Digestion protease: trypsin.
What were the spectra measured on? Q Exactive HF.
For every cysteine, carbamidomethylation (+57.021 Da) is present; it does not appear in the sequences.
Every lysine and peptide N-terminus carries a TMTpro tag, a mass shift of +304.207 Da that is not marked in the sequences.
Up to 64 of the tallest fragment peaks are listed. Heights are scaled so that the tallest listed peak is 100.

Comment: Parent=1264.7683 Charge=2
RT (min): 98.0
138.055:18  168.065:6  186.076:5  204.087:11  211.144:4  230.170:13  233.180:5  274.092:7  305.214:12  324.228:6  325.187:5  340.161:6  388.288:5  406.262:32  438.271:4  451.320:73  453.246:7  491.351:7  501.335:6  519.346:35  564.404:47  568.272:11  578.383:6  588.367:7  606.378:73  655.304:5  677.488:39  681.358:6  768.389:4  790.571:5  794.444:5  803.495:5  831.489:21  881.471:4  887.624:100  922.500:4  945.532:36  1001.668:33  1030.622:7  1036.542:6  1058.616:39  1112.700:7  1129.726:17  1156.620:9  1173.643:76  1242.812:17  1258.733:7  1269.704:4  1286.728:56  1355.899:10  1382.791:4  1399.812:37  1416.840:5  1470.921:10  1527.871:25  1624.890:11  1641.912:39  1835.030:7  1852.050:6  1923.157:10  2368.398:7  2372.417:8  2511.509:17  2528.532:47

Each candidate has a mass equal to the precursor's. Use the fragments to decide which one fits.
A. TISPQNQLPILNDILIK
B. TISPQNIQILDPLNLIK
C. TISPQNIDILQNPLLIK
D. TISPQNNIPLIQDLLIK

Candidate C: TISPQNIDILQNPLLIK. For the b and y ions, the match counts are 11 for A, 14 for B, 23 for C and 13 for D.

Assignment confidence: almost certain
Assigned peaks:
- PL internal, 211.144
- whole tag, 305.214
- PLL internal, 324.228
- NPL internal, 325.187
- PQN internal, 340.161
- b1+, 406.262
- NPLL internal, 438.271
- y1+, 451.320
- PQNI internal, 453.246
- a2+, 491.351
- b2-H2O+, 501.335
- b2+, 519.346
- y2+, 564.404
- PQNID internal, 568.272
- a3+, 578.383
- b3-H2O+, 588.367
- b3+, 606.378
- y3+, 677.488
- PQNIDI internal, 681.358
- y4+, 790.571
- a5+, 803.495
- b5+, 831.489
- y5+, 887.624
- b6+, 945.532
- y6+, 1001.668
- a7+, 1030.622
- b7+, 1058.616
- y7-NH3+, 1112.700
- y7+, 1129.726
- b8-NH3+, 1156.620
- b8+, 1173.643
- y8+, 1242.812
- a9+, 1258.733
- b9-NH3+, 1269.704
- b9+, 1286.728
- y9+, 1355.899
- b10-NH3+, 1382.791
- b10+, 1399.812
- y10+, 1470.921
- b11+, 1527.871
- b12-NH3+, 1624.890
- b12+, 1641.912
- b14-NH3+, 1835.030
- b14+, 1852.050
- y14+, 1923.157
- prec+, 2528.532